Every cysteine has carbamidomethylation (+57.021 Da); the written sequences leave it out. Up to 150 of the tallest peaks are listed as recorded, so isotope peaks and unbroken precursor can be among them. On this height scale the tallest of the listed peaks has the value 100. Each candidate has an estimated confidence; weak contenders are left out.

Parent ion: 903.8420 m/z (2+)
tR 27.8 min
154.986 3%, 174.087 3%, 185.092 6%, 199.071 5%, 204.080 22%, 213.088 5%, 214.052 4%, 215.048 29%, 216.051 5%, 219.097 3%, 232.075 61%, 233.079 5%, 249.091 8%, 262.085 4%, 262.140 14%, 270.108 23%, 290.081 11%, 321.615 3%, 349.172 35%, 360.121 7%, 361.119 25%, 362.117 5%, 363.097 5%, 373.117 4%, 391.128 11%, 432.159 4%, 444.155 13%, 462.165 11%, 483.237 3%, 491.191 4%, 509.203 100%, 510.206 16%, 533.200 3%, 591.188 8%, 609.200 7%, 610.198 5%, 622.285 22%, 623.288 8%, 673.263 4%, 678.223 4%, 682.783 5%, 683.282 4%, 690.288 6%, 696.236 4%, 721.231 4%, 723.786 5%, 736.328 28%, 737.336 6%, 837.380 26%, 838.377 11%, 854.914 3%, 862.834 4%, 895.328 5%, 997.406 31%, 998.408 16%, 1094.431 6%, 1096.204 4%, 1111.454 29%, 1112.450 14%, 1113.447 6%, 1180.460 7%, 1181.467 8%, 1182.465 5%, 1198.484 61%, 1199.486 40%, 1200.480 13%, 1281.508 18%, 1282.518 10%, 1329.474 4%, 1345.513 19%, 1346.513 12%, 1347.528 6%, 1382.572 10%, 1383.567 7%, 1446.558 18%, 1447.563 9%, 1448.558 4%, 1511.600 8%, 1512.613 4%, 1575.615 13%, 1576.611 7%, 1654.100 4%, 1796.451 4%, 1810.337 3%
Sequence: ACETM(+15.99)SNCTNICSDK
Chance of being right: 99%
Mods: oxidation on M5; Formula: C66H111N21O30S4; Theoretical neutral mass: 1805.6689 Da; Bond coverage: 12 of 14; Order not fixed by the main ion series: A1-C2, D14-K15
Assigned peaks: y4 (509.20), y10 (1198.48), b2 (232.08), y10 isotope (1199.49), y3 (349.17), y8 (997.41), y9 (1111.45), y6 (736.33), y7 (837.38), b3 (361.12), y5 (622.29), a2 (204.08), y11 (1345.51), y12 (1446.56), y8 isotope (998.41), y4 isotope (510.21), y2 (262.14), y9 isotope (1112.45), b4-H2O (444.16), y13 (1575.62), y10 2nd isotope (1200.48), y11 isotope (1346.51), b4 (462.17), internal CET (391.13), y7 isotope (838.38), internal CE (290.08), y12-CH4SO (1382.57), y12 isotope (1447.56), b5-H2O (591.19), y10-NH3 (1181.47), internal TM(+15.99) (249.09), y5 isotope (623.29), b5 (609.20), y10-H2O (1180.46), y13 isotope (1576.61), y12-CH4SO isotope (1383.57), y6 isotope (737.34), y9 2nd isotope (1113.45), y9-NH3 (1094.43), y10-NH3 isotope (1182.47), precursor-NH3^2 (895.33), internal CSD (363.10), b2 isotope (233.08), b5 isotope (610.20), y12^2 (723.79), y12 2nd isotope (1448.56), y11^2 (673.26), internal CT (262.09), y4-H2O (491.19), b6-H2O (678.22), b6 (696.24), internal CET-H2O (373.12)

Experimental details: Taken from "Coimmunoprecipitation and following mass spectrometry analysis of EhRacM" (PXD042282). The sample material stems from Entamoeba histolytica HM-1:IMSS. Sample details: strain: HM-1:IMSS; material: trophozoites; genotype: HA-EhRacM overexpression; treatment: DSP crosslinking; medium: BIS medium; extract: anti-HA co-immunoprecipitation eluate. The peptides result from digestion with trypsin. Instrument of acquisition: Orbitrap Fusion Lumos.